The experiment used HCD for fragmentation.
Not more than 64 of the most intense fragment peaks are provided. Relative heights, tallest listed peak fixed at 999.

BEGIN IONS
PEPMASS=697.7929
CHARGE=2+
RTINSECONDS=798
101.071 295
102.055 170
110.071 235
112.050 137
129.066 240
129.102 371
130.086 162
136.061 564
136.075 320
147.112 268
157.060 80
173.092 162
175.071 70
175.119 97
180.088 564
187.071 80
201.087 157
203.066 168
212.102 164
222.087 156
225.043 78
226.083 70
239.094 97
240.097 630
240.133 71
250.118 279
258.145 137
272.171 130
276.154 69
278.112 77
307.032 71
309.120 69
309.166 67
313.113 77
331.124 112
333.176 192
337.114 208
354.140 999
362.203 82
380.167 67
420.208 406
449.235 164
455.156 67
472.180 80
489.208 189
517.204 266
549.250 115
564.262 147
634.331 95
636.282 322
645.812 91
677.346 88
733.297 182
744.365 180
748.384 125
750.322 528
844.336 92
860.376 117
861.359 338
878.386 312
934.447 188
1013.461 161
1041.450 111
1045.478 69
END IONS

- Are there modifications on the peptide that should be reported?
  Yes; cyclisation to pyroglutamate on the N-terminus.

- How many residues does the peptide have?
  The peptide is 12 residues long.

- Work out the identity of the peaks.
  y1 +K (147.112), y2 +E (276.154), y3 +G (333.176), y4 +S (420.208), y5 +E (549.250), y6 +S (636.282), y7 +N (750.322), y8 +Q (878.386), y9 +Y (1041.450), b2 +[-17.0265]-QQ (240.097), b3 +N (354.140), b4 +Y (517.204), y1-H2O (129.102), y1-NH3 (130.086), y2-H2O (258.145), y7-NH3 (733.297), y8-H2O (860.376), y8-NH3 (861.359), b2-H2O (222.087), b3-NH3 (337.114), a2 (212.102), a4 (489.208), internal GE (187.071), internal NY-CO (250.118), internal NY (278.112), imm Q (101.071), imm E (102.055), imm Y (136.075)

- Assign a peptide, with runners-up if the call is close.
  [-17.0265]-QQNYQNSESGEK
Probability correct: 99%
Competing matches: none
Looks chimeric with: SDQQGEALDSSQK/2 at m/z 696.82, with b2 (203.066), b3 (331.124), y3 (362.203), y4 (449.235), y5 (564.262), y6 (677.346), y7 (748.384), y9 (934.447)